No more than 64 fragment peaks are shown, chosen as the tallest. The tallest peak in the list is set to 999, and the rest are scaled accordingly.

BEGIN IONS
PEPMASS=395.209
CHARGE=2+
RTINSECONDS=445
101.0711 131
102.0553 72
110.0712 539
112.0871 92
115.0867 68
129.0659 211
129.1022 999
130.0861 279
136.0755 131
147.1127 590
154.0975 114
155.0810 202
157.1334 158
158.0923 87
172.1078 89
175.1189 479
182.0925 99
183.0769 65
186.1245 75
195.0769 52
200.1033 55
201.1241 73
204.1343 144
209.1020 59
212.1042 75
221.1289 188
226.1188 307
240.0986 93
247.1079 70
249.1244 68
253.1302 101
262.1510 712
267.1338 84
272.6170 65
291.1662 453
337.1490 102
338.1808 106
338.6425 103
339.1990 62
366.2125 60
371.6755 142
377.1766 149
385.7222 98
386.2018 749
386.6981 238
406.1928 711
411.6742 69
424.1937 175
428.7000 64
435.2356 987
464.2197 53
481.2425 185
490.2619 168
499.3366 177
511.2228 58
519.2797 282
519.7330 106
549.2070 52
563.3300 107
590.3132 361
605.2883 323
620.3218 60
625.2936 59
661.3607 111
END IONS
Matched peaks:
| m/z | ion |
|---|---|
| 101.0711 | a1 |
| 129.1022 | y1-18 |
| 130.0861 | y1-17 |
| 147.1127 | y1 |
| 172.1078 | a2 |
| 182.0925 | b2-18 |
| 183.0769 | b2-17 |
| 186.1245 | y2-18 |
| 200.1033 | b2 |
| 204.1343 | y2 |
| 253.1302 | b3-18 |
| 291.1662 | y3 |
| 366.2125 | b4-18 |
| 386.2018 | prec-18(2+) |
| 386.6981 | prec-17(2+) |
| 406.1928 | y4 |
| 481.2425 | b5-18 |
| 519.2797 | y5 |
| 590.3132 | y6 |
| 625.2936 | b7-18 |
Sequence: QAAIDSGK
Match probability: 0.99
Calculated mass: 788.4028 Da; Matched intensity: 44%; Cleavages seen: 6 of 7; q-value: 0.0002; Protein: methylmalonyl-CoA mutase (Amuc_1983, B2UNS8); Location: 445-452; Measured neutral mass: 788.403 Da; Residues whose order the peaks leave open: Q1-A2

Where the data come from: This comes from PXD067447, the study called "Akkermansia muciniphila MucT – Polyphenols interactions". Source species: Akkermansia muciniphila ATCC BAA-835. Sample details: strain: MucT (ATCC BAA-835); material: cells; medium: basal medium; treatment: vehicle control; time: 12 h. Proteolysis was carried out with trypsin. The instrument was Orbitrap Exploris 480, and the fragmentation method was HCD.